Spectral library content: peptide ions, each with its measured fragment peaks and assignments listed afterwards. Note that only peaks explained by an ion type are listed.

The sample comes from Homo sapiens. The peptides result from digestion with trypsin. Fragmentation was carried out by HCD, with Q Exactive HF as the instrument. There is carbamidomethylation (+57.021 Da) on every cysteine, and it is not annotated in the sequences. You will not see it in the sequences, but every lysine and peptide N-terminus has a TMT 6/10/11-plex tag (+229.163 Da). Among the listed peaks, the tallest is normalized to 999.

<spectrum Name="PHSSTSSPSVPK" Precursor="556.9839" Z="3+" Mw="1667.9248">
<peak_list>
<pt m_z="110.072" int="109" assignment="imm H"/>
<pt m_z="157.097" int="78" assignment="internal SP-CO"/>
<pt m_z="167.082" int="150" assignment="internal SP-H2O"/>
<pt m_z="185.092" int="96" assignment="internal SP"/>
<pt m_z="230.170" int="358" assignment="whole tag"/>
<pt m_z="232.645" int="93" assignment="b2 2+"/>
<pt m_z="237.168" int="109" assignment="y2 2+"/>
<pt m_z="276.161" int="60" assignment="b3 2+"/>
<pt m_z="310.671" int="85" assignment="b4-H2O 2+"/>
<pt m_z="319.677" int="38" assignment="b4 2+"/>
<pt m_z="361.195" int="71" assignment="b5-H2O 2+"/>
<pt m_z="376.276" int="271" assignment="y1"/>
<pt m_z="404.712" int="60" assignment="b6-H2O 2+"/>
<pt m_z="436.287" int="63" assignment="a2"/>
<pt m_z="448.227" int="46" assignment="b7-H2O 2+"/>
<pt m_z="464.282" int="160" assignment="b2"/>
<pt m_z="473.329" int="999" assignment="y2"/>
<pt m_z="551.315" int="84" assignment="b3"/>
<pt m_z="620.335" int="35" assignment="b4-H2O"/>
<pt m_z="638.346" int="61" assignment="b4"/>
<pt m_z="659.429" int="41" assignment="y4"/>
<pt m_z="721.383" int="36" assignment="b5-H2O"/>
<pt m_z="739.394" int="74" assignment="b5"/>
<pt m_z="756.483" int="39" assignment="y5"/>
<pt m_z="808.416" int="53" assignment="b6-H2O"/>
<pt m_z="826.426" int="40" assignment="b6"/>
<pt m_z="885.463" int="59" assignment="a7"/>
<pt m_z="895.447" int="95" assignment="b7-H2O"/>
<pt m_z="913.459" int="39" assignment="b7"/>
</peak_list>
</spectrum>
ID confidence: 0.99

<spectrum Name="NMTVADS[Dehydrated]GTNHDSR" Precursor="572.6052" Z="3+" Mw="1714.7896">
<peak_list>
<pt m_z="110.072" int="386" assignment="imm H"/>
<pt m_z="112.087" int="68" assignment="imm R-NH3"/>
<pt m_z="158.093" int="93" assignment="y1-NH3"/>
<pt m_z="175.119" int="180" assignment="y1"/>
<pt m_z="185.056" int="84" assignment="internal DS[Dehydrated]"/>
<pt m_z="230.170" int="319" assignment="whole tag"/>
<pt m_z="245.125" int="68" assignment="y2-NH3"/>
<pt m_z="252.109" int="67" assignment="internal NH"/>
<pt m_z="253.093" int="122" assignment="internal HD"/>
<pt m_z="257.622" int="81" assignment="y4 2+"/>
<pt m_z="262.151" int="988" assignment="y2"/>
<pt m_z="344.213" int="612" assignment="b1"/>
<pt m_z="377.178" int="136" assignment="y3"/>
<pt m_z="447.259" int="201" assignment="a2"/>
<pt m_z="475.254" int="636" assignment="b2"/>
<pt m_z="514.237" int="112" assignment="y4"/>
<pt m_z="548.307" int="159" assignment="a3"/>
<pt m_z="558.291" int="459" assignment="b3-H2O"/>
<pt m_z="576.302" int="999" assignment="b3"/>
<pt m_z="628.280" int="92" assignment="y5"/>
<pt m_z="647.375" int="124" assignment="a4"/>
<pt m_z="657.358" int="93" assignment="b4-H2O"/>
<pt m_z="675.370" int="369" assignment="b4"/>
<pt m_z="729.327" int="61" assignment="y6"/>
<pt m_z="746.406" int="88" assignment="b5"/>
<pt m_z="786.348" int="131" assignment="y7"/>
<pt m_z="838.345" int="62" assignment="y8-NH3"/>
<pt m_z="855.370" int="410" assignment="y8"/>
<pt m_z="861.432" int="74" assignment="b6"/>
<pt m_z="970.400" int="68" assignment="y9"/>
</peak_list>
</spectrum>
ID confidence: 0.90